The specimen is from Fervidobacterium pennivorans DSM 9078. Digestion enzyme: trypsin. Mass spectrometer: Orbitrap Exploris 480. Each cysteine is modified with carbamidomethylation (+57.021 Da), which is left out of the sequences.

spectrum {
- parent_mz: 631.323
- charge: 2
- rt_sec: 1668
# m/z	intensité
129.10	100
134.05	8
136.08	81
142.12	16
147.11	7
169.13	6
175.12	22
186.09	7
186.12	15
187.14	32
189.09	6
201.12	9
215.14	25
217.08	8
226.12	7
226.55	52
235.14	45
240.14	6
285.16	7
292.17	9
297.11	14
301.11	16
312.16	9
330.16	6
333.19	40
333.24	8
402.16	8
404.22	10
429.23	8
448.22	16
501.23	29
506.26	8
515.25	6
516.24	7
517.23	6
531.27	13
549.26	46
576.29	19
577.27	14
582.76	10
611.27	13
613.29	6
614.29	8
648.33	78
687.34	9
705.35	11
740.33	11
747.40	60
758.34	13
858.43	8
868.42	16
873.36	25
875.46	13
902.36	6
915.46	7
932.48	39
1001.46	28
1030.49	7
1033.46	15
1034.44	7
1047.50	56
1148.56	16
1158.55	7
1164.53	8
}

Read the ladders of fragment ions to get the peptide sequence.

Precursor m/z 631.323, charge 2+, neutral mass 1260.631 Da.

Start at 19.018 (water plus a proton) and follow the y series from the C-terminus:
y1 175.12: +156.10 = R
y3 333.19: +158.07 = a gap (could be A + S, or G + T, in either order)
y4 448.22: +115.03 = D
y5 549.26: +101.04 = T
y6 648.33: +99.07 = V
y7 747.40: +99.07 = V
y8 875.46: +128.06 = Q
y9 932.48: +57.02 = G
y10 1047.50: +115.02 = D
y11 1148.56: +101.06 = T
From the last y ion to the intact peptide (MH+): 113.08 = L/I

b-ion series, N-terminus onward, starting at 1.007 (a proton):
b2 215.14: +214.13 = a gap (could be L/I + T, in either order)
b3 330.16: +115.02 = D
b5 515.25: +185.09 = a gap (could be A + N, or G + Q, in either order)
b(n) 1030.49: +515.24 = a gap that this step does not resolve
Last b ion to MH+ minus water: 213.14 = a gap (could be G + R, in either order)

From b 1030.49, y 333.19 and the neutral mass: 101.03 = T
From b 1030.49, y 175.12 and the neutral mass: 57.04 = G

Answer: the peptide is LTDGQVVTDTGR, with calculated mass 1260.631 Da. These steps cannot tell L from I.

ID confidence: high, 99%
Peak labels: y1 (175.12) | internal-GQ (186.09) | a2 (187.14) | internal-TD-28 (189.09) | internal-VT (201.12) | b2 (215.14) | internal-TD (217.08) | internal-GQV (285.16) | internal-DGQ (301.11) | b3-18 (312.16) | b3 (330.16) | y3 (333.19) | internal-TDGQ (402.16) | y8-18^2 (429.23) | y4 (448.22) | b5 (515.25) | y5 (549.26) | y6 (648.33) | y7 (747.40) | y8-17 (858.43) | y8 (875.46) | y9-17 (915.46) | y9 (932.48) | b10 (1030.49) | y10 (1047.50) | y11 (1148.56)